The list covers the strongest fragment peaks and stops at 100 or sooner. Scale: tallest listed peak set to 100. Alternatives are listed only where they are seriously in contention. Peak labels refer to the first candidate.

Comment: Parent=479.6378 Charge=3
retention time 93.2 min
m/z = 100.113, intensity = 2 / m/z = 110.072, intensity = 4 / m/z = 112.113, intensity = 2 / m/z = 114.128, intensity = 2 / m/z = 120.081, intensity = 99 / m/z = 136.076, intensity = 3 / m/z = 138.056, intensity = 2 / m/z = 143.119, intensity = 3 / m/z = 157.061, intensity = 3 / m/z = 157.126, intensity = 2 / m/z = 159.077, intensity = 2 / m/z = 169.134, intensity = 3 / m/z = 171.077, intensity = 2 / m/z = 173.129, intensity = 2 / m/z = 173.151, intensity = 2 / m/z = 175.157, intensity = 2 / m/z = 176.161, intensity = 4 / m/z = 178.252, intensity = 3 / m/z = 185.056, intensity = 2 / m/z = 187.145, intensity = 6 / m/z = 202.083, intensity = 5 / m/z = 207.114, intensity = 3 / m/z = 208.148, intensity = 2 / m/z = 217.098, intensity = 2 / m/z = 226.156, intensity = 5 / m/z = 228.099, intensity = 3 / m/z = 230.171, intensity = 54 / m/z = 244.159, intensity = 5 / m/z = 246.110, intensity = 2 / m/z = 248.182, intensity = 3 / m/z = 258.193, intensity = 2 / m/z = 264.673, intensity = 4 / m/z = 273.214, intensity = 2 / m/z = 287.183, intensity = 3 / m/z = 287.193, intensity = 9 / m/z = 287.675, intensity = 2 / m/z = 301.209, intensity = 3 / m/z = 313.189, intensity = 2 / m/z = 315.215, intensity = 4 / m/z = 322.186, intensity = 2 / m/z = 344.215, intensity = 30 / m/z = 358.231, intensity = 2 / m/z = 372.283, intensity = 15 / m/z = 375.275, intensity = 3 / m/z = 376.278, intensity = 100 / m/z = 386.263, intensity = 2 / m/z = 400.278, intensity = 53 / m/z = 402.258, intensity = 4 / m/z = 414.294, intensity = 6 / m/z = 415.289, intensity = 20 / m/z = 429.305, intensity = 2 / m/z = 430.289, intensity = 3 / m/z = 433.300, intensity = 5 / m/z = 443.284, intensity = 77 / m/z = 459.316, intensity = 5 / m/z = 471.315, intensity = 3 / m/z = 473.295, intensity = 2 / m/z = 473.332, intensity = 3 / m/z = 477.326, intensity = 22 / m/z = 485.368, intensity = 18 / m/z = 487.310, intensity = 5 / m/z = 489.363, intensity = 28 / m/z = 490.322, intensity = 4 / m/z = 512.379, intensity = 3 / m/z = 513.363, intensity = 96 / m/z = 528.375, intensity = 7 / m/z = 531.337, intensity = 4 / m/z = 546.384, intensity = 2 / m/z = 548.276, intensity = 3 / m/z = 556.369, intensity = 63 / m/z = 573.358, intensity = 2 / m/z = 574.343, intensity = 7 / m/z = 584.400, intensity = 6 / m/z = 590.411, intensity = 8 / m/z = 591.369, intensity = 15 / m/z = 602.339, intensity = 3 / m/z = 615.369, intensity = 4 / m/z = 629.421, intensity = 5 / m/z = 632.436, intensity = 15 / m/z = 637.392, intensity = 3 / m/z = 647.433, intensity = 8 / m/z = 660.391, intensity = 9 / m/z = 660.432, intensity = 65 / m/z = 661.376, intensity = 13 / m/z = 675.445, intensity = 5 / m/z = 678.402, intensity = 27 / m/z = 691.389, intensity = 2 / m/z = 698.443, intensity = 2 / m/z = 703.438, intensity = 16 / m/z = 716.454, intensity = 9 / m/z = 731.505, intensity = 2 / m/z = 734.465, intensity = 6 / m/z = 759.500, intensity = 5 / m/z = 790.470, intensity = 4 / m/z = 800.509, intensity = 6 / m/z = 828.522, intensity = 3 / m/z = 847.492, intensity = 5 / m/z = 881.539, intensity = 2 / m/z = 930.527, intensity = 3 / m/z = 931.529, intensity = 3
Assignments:
376.278  y1 +K(tmt)
489.363  y2 +I
590.411  y3 +T
647.433  y4 +G
734.465  y5 +S
881.539  y6 +F
344.215  b1 +(tmt)-N
443.284  b2 +V
556.369  b3 +L
703.438  b4 +F
790.470  b5 +S
847.492  b6 +G
287.193  y3-17^2
629.421  y4-18
315.215  y4-18^2
716.454  y5-18
930.527  b7-18
415.289  a2
528.375  a3
675.445  a4
159.077  internal-GT
228.099  internal-SGT-18
246.110  internal-SGT
120.081  Imm-F
230.171  whole tag
931.529  b7-18 M+1
What it could be:
#1 (tmt)-NVLFSGTIK(tmt) (confidence 99%)
Modified residues: a TMT 6/10/11-plex tag on the N-terminus and a TMT 6/10/11-plex tag on K9; Formula: C61[13C]8H115N13[15N]2O17; Mass error: +7.7 ppm; Explained intensity: 51%; Bond coverage: 8 of 8; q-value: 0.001; Species: Desulfitobacterium hafniense; Measured neutral mass: 1435.892 Da

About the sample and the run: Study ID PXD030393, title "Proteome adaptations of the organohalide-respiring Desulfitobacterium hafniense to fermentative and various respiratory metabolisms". Sample species: Desulfitobacterium hafniense DCB-2. Sample details: strain: DCB-2; material: cells; extract: OFF-Gel peptide fraction; fraction: 12. Digestion was done with trypsin. Instrument = Orbitrap Fusion Lumos; fragmentation = HCD.